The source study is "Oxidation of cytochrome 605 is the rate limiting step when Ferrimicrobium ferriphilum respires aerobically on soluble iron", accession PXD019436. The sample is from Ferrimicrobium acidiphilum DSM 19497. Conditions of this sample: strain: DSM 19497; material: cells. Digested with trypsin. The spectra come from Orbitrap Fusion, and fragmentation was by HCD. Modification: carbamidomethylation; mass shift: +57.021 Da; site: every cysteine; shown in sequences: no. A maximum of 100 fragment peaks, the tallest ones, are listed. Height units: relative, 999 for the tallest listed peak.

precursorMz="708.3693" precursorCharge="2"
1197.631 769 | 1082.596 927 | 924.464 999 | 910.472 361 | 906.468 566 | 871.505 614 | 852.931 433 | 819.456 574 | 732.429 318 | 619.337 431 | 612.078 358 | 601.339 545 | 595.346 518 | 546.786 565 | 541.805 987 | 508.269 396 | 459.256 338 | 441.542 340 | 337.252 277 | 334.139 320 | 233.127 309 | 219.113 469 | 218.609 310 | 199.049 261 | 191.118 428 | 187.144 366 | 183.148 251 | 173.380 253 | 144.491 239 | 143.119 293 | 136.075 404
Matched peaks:
y4	459.26
y7	871.51
y9	1082.60
y9²⁺	541.81
y10	1197.63
b2	219.11
b3	334.14
a2	191.12
Possible sequences:
* AFDPNWILNPTK: 90%
Intensity explained: 34%
Protein match: Putative FAD-linked oxidoreductase (FEAC_02110, A0A0D8FY07)
Location: 459-470
Neutral mass: 1414.724 Da
Residues whose order the peaks leave open: A1-F2, P4-N5, W6-L8, N9-K12